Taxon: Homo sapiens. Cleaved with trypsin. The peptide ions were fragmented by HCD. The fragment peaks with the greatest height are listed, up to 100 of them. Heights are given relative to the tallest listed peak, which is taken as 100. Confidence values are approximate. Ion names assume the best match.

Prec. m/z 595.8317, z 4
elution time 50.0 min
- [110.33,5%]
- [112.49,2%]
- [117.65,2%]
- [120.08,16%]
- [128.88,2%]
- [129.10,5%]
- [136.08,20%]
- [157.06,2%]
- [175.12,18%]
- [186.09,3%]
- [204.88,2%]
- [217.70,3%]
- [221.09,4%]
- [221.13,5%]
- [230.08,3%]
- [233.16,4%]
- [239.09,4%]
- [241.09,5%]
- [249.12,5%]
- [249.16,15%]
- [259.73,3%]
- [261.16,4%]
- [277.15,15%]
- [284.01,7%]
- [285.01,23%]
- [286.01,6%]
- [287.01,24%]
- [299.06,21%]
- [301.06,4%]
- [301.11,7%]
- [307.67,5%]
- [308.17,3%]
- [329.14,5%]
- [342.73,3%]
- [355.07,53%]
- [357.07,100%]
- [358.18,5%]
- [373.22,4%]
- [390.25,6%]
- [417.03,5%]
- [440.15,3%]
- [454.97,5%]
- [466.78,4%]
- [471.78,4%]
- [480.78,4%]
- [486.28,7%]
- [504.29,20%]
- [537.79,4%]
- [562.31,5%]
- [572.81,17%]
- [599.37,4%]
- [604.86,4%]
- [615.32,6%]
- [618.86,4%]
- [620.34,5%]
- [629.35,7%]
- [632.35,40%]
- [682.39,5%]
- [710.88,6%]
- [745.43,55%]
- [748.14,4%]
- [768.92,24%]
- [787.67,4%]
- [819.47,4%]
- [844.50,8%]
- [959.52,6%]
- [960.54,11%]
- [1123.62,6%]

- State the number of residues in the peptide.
  Residue count: 20.

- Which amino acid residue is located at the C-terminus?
  Arginine, symbol R.

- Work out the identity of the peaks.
  175.12,y1 +R
390.25,y3 +SK
504.29,y4 +N
632.35,y5 +Q
745.43,y6 +I
373.22,y6^2+
844.50,y7 +V
959.52,y8 +D
572.81,y10^2+ +AN
629.35,y11^2+ +L
710.88,y12^2+ +Y
358.18,b3 +SNR
486.28,b4 +K
599.37,b5 +L
480.78,b8^2+ +TFL
1123.62,b9 +Y
562.31,b9^2+
618.86,b10^2+ +L
768.92,b13^2+ +AND
615.32,y5-NH3
307.67,y5-H2O^2+
308.17,y5-NH3^2+
620.34,y11-H2O^2+
682.39,b6-H2O
471.78,b8-H2O^2+
186.09,int(AN)
221.13,int(TF-CO)
230.08,int(ND)
233.16,int(FL-CO)
249.12,int(TF)
249.16,int(LY-CO)
261.16,int(FL)
277.15,int(LY)
301.11,int(AND)
329.14,int(NDV)
120.08,imm(F)
136.08,imm(Y)

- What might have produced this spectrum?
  {"SNRKLTFLYLANDVIQNSKR": 0.99}

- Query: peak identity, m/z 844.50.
  Identity of m/z 844.50: y7 - the last 7 residues (VIQNSKR), charge 1+.

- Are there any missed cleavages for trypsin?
  Total missed: 3 (after R3, K4 and K19).

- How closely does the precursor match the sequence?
  Calculation gives m/z 595.8328, hence an error of -1.9 ppm.